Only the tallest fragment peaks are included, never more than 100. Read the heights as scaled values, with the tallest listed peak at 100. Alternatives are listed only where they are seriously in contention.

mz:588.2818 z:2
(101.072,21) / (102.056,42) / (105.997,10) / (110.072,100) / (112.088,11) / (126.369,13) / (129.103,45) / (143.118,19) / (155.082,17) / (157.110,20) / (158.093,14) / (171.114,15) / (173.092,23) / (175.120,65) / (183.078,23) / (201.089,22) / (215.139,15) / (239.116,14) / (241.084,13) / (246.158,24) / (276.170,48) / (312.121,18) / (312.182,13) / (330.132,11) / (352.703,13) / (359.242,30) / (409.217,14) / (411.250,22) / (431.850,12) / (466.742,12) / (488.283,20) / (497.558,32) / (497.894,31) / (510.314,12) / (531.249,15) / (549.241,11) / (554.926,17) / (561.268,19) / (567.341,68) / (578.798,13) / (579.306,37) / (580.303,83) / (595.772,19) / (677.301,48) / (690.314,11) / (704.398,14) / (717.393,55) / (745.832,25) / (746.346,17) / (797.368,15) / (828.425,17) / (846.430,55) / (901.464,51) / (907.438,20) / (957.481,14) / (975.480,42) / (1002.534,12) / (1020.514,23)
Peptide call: EAEEQTEIAR
Posterior probability: 99%
Modified residues: none
Elemental formula: C47H78N14O21
Calculated monoisotopic mass: 1174.5466 Da
Intensity explained: 35%
Bond coverage: 7 of 9
Protein: Chemotaxis protein (C3Y92_06960, A0A4P6HPB5)
Location: 376-385
Measured neutral mass: 1174.549 Da
Peaks accounted for: imm. Q (101.072); a_1 (102.056); imm. R-NH3 (112.088); y_1-H2O (157.110); y_1-NH3 (158.093); a_2 (173.092); y_1 (175.120); b_2-H2O (183.078); b_2 (201.089); y_2 (246.158); b_3-H2O (312.121); b_3 (330.132); y_3 (359.242); y_4 (488.283); y_6 (717.393); y_7-H2O (828.425); y_7 (846.430); y_8-H2O (957.481); y_8 (975.480)

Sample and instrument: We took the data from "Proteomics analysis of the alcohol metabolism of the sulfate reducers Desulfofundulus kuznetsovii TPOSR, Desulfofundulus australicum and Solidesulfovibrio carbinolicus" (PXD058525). Conditions of this sample: material: cells; genotype: wild type; treatment: electron donor: methanol; dose: 20 mM; medium: sulfate basal medium with cobalt and vitamin B12; time: mid-exponential phase. Protease used: trypsin. MS2 spectra: HCD, acquired on Orbitrap Exploris 480.